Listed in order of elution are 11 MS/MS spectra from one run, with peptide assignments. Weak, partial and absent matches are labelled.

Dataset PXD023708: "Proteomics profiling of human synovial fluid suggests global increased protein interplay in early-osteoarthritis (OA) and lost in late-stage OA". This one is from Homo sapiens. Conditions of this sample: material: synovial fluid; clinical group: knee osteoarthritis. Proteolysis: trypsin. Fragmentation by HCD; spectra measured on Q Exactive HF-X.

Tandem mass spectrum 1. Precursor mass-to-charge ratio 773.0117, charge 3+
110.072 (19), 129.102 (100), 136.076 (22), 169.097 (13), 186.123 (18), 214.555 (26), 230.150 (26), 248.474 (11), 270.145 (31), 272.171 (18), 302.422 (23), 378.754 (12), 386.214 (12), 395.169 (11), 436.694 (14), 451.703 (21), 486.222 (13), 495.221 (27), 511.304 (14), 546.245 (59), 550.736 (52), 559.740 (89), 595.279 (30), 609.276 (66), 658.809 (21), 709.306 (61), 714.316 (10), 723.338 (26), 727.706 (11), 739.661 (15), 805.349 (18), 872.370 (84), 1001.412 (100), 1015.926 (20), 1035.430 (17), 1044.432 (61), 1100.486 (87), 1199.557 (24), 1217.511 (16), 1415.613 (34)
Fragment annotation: immonium H 110.07, immonium Y 136.08, b2 230.15, y2 272.17, y3 386.21, y6^2 436.69, b7^2 451.70, b8-H2O^2 486.22, b8^2 495.22, y4 546.25, y8^2 550.74, b9^2 559.74, b10^2 609.28, b11^2 658.81, y5 709.31, b12-H2O^2 714.32, b12^2 723.34, y12^2 805.35, y6 872.37, y7 1001.41, y16-H2O^2 1035.43, y16^2 1044.43, y8 1100.49, y9 1199.56, y11 1415.61
Top candidate: TKEEYGH[Carbamidomethyl]SEVVEYYC[Carbamidomethyl]NPR
Probability: 45%
Other contenders: TK[Carbamidomethyl]EEYGHSEVVEYYC[Carbamidomethyl]NPR - 10%; TKE[Carbamidomethyl]EYGHSEVVEYYC[Carbamidomethyl]NPR - 10%; TKEE[Carbamidomethyl]YGHSEVVEYYC[Carbamidomethyl]NPR - 10%
Too few site-determining ions to place the modification firmly.

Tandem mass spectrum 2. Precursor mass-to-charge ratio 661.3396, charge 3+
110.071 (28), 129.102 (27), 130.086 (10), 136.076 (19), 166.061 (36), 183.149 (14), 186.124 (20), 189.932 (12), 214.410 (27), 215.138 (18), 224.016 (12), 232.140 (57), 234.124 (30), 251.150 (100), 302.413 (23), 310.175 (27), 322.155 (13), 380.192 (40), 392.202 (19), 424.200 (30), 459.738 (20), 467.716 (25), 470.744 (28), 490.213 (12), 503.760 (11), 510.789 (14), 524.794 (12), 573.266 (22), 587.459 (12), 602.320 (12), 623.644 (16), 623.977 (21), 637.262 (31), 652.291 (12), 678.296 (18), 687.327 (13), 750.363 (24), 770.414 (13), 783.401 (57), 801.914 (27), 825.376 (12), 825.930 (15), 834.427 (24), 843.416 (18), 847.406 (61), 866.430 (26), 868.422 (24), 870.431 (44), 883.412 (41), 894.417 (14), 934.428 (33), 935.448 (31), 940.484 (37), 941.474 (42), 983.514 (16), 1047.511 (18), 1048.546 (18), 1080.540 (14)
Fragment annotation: immonium H 110.07, b2 251.15, y2 322.16, b3 380.19, y7-CH4SO^2 392.20, y7^2 424.20, b7-NH3^2 459.74, y8^2 467.72, b8^2 524.79, y5-CH4SO 573.27, y15^3 623.64, y15^3 iso1 623.98, y5 637.26, y7-CH4SO 783.40, y13^2 801.91, y14-CH4SO^2 834.43, y7 847.41, y14^2 866.43, y8-CH4SO 870.43, y8 934.43, y9-CH4SO 983.51, y9 1047.51
Top candidate: LHELQEK[Carbamidomethyl]LSPLGEEM[Oxidation]R
Probability: 35%

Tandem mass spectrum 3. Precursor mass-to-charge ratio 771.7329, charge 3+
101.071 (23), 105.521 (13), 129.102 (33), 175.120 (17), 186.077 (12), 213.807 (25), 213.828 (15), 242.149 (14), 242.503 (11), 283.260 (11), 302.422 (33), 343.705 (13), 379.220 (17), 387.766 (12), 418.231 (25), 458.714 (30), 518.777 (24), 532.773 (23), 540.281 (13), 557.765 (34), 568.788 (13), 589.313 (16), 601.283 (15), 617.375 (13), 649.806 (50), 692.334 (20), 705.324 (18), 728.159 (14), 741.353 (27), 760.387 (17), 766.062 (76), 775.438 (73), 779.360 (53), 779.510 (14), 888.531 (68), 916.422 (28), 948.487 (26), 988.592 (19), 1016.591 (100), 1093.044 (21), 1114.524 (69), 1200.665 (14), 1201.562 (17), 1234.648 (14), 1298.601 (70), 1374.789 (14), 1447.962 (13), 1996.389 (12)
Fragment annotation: immonium Q 101.07, y1-H2O 129.10, y4 418.23, b9^2 532.77, y10^2 540.28, y11^2 568.79, b10^2 589.31, y7 741.35, precursor-NH3^3 766.06, b17^2 948.49, y20^2 1093.04, b11 1234.65
Top candidate: KAEEEH[Carbamidomethyl]LGILGPQLHADVGDK
Probability: 25%

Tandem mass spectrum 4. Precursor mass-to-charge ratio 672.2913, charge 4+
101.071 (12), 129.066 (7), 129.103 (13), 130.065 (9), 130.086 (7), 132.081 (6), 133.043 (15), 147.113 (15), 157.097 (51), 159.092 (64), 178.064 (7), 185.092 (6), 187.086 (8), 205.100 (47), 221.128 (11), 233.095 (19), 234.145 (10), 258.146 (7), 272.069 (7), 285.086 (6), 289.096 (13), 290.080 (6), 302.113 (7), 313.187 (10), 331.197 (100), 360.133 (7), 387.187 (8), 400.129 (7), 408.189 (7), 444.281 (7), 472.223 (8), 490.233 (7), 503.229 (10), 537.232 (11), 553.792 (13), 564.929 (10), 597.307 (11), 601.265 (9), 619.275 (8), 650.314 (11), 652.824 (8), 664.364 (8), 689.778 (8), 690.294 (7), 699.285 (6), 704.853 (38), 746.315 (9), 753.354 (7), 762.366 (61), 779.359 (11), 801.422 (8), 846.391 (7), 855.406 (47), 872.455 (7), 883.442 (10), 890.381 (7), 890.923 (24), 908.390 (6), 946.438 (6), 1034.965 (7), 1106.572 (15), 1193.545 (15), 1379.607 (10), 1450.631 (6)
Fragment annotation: y1-H2O 129.10, y1-NH3 130.09, immonium C(cam) 133.04, y1 147.11, y3 408.19, y8^2 503.23, y4 537.23, y5 650.31, b12-H2O^2 689.78, b13-H2O^2 746.32, y6 779.36, y7-H2O 890.38, y7 908.39
Top candidate: DK[Carbamidomethyl]ATFGC[Carbamidomethyl]HDGYSLDGPEEIEC[Carbamidomethyl]TK
Probability: 20%
Other contenders: DKATFGC[Carbamidomethyl]H[Carbamidomethyl]DGYSLDGPEEIEC[Carbamidomethyl]TK - 10%
Too few site-determining ions to place the modification firmly.

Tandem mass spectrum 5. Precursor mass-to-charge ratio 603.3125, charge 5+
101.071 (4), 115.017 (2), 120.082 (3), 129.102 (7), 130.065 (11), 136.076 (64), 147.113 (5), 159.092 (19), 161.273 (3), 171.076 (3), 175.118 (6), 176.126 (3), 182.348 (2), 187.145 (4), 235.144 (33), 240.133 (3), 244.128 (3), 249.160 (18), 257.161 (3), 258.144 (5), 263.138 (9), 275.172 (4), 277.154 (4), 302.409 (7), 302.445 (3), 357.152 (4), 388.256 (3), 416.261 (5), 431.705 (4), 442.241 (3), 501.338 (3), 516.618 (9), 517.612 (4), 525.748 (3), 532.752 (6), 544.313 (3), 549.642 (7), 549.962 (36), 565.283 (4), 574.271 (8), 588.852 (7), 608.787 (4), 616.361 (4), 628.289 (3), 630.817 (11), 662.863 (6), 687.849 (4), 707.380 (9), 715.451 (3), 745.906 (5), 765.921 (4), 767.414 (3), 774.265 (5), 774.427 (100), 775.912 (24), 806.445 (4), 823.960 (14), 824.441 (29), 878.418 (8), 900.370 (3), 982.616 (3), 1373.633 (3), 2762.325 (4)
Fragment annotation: immonium Q 101.07, y1-H2O 129.10, immonium Y 136.08, y1 147.11, immonium W 159.09, int(DK) 244.13, a2 249.16, y2-H2O 257.16, y2-NH3 258.14, y2 275.17, b2 277.15, y3 388.26, y11^3 442.24, y4 501.34, y13^3 517.61, b8^2 532.75, y14^3 549.96, y5 616.36, int(PETK[Carbamidomethyl]D) 628.29, y11^2 662.86, y13^2 775.91, y14^2 824.44, b7 878.42
Top candidate: YLDKTEQWSTLPPETK[Carbamidomethyl]DHAVDLIQK
Probability: 20%
Other contenders: YLDKTEQWSTLPPETKDH[Carbamidomethyl]AVDLIQK - 15%
Too few site-determining ions to place the modification firmly.

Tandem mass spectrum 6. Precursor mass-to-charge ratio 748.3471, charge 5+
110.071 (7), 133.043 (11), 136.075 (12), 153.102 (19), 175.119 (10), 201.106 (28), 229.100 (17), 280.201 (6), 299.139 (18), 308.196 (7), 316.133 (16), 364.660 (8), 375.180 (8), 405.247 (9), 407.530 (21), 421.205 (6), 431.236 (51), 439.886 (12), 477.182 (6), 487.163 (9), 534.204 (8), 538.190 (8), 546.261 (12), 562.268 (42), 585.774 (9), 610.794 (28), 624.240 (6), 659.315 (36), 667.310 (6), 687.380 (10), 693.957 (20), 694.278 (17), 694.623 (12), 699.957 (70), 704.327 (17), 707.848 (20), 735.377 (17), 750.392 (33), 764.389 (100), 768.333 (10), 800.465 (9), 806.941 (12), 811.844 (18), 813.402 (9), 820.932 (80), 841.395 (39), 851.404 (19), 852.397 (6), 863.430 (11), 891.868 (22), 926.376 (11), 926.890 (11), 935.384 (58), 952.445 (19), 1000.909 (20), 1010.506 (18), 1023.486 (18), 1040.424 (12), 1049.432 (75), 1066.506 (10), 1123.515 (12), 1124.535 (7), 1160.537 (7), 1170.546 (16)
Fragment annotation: immonium H 110.07, immonium C(cam) 133.04, y1 175.12, int(PM-CO) 201.11, int(PM) 229.10, int(PPL) 308.20, b6^2 316.13, b7^2 364.66, b11^3 375.18, int(PPLP) 405.25, b12^3 407.53, b8^2 421.21, y4 431.24, b13^3 439.89, b4 477.18, b5 534.20, y5 546.26, b11^2 562.27, b12^2 610.79, b13^2 659.32, y19^3 699.96, y7 704.33, b14^2 707.85, b15^2 764.39, y14^2 768.33, y15^2 811.84, a8 813.40, b16^2 820.93, b8 841.40, y8 851.40, y16^2 891.87, y17-H2O^2 926.38, y17^2 935.38, y9 952.45, y18^2 1000.91, y10 1023.49, y19-H2O^2 1040.42, y19^2 1049.43, b10 1066.51, b11 1123.52, y11 1160.54
Top candidate: DHSHGPPLPQGPPPLLPMSC[Carbamidomethyl]SSC[Carbamidomethyl]QHATFGTN[Deamidated]GAQR
Probability: 99%
Modified residues: carbamidomethylation on C20, carbamidomethylation on C23 and deamidation on N31; Chemical formula: C158H241N49O51S3; Precursor error: +1.5 ppm; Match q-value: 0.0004

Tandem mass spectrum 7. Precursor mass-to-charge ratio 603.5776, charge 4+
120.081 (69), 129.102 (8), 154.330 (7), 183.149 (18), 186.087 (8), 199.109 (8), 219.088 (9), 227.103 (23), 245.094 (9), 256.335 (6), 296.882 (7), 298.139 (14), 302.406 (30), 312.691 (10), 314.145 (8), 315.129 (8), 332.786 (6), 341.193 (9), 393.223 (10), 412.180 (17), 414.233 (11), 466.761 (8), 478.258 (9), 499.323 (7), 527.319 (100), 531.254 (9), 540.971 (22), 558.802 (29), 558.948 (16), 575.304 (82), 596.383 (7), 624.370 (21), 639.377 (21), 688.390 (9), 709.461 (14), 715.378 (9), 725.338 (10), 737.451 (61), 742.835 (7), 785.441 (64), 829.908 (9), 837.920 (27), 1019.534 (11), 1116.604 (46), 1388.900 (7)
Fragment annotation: immonium F 120.08, y1-H2O 129.10, int(AN) 186.09, b4-NH3^2 199.11, int(PE) 227.10, b3-NH3 298.14, b6^2 312.69, int(EAN) 315.13, y2 341.19, y6^2 393.22, int(PEAN) 412.18, b4 414.23, y7^2 466.76, y3 478.26, a5 499.32, b5 527.32, y9^2 558.80, y14^3 558.95, y4 575.30, b6 624.37, y5 688.39, a7 709.46, b7 737.45, y6 785.44, y14^2 837.92, y8 1019.53, y9 1116.60
Top candidate: KGEVLPLPEANFPSFPLPHH[Carbamidomethyl]K
Probability: 60%
Other contenders: KGEVLPLPEANFPSFPLPHHK[Carbamidomethyl] - 10%; KGEVLPLPEANFPSFPLPH[Carbamidomethyl]HK - 5%
Too few site-determining ions to place the modification firmly.

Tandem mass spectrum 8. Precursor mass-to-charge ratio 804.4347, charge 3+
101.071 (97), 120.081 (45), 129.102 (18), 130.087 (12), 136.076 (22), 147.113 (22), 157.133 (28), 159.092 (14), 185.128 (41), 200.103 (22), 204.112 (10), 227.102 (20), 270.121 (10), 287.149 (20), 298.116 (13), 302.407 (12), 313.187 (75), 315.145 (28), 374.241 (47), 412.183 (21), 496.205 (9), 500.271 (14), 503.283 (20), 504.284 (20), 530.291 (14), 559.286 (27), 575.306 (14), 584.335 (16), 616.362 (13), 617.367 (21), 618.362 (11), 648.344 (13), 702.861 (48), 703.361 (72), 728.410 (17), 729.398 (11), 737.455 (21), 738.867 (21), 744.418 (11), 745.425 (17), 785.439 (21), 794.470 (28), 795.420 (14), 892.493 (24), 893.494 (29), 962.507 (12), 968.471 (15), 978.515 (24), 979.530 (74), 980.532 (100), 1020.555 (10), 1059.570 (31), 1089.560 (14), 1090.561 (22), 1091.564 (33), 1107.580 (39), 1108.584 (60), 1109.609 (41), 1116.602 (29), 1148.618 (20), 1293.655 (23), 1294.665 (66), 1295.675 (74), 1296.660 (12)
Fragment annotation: immonium F 120.08, y1-H2O 129.10, y1-NH3 130.09, y1 147.11, y4 575.31, b12^2 648.34, b7 737.46, y6 785.44, y9 1116.60, b11 1148.62, b12 1295.68
Top candidate: KGEVLPLPEANFPSFPLPHH[Carbamidomethyl]K
Probability: 10%
Other contenders: KGEVLPLPEANFPSFPLPH[Carbamidomethyl]HK - 10%; K[Carbamidomethyl]GEVLPLPEANFPSFPLPHHK - 5%; KGE[Carbamidomethyl]VLPLPEANFPSFPLPHHK - 5%
Too few site-determining ions to place the modification firmly.

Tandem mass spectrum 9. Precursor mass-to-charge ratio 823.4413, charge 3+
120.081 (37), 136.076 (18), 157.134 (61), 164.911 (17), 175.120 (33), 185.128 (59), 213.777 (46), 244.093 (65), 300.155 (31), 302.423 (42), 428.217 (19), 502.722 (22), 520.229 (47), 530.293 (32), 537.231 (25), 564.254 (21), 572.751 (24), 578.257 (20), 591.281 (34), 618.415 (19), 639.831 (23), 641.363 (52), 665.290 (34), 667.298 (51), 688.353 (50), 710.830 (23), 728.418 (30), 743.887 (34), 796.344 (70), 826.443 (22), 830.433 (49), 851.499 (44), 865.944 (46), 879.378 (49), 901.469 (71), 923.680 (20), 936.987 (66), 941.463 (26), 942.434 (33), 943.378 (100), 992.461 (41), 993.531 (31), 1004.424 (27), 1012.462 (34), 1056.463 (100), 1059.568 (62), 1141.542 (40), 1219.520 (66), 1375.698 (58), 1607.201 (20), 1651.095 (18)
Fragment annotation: immonium F 120.08, b2 300.16, y9^2 530.29, b5 641.36, y6 728.42, b7 851.50, y15^2 865.94, y9 1059.57
Top candidate: K[Glutaryl]GEVLPLPEANFPSFPLPHHK
Probability: 30%

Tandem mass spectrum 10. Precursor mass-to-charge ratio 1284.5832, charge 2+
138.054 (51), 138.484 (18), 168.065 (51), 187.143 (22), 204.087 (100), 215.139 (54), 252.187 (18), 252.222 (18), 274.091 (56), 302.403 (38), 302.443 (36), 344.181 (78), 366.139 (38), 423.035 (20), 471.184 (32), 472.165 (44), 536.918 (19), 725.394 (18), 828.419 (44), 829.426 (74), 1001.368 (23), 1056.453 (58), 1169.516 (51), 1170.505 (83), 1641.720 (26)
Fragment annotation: a2 187.14, b2 215.14, b3 344.18, int(PGNSD) 471.18, y19^2 1056.45, y10 1169.52, y14 1641.72
Top candidate: TLEIPGNSDPN[Deamidated]M[Oxidation]IPDGDFNSYVR
Probability: 45%
Other contenders: TLEIPGNSDPNM[Oxidation]IPDGDFN[Deamidated]SYVR - 35%
Too few site-determining ions to place the modification firmly.

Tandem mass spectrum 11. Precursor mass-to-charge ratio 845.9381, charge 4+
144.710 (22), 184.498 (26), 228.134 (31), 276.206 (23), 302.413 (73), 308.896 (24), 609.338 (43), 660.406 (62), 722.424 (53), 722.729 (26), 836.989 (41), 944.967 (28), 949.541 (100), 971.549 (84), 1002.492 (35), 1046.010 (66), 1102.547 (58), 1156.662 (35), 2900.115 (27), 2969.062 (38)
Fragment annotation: int(IN) 228.13, b6 609.34, y6 660.41, b7 722.42, y17^2 944.97, b9 949.54, y9 971.55, y18^2 1002.49, y19^2 1046.01, y20^2 1102.55, y11 1156.66
Top candidate: VPNQGIIINPMLSDETNIC[Carbamidomethyl]N[Deamidated]GKPVDGLTTLR
Probability: 75%
Other contenders: VPNQGIIINPMLSDETN[Deamidated]IC[Carbamidomethyl]NGKPVDGLTTLR - 10%
Too few site-determining ions to place the modification firmly.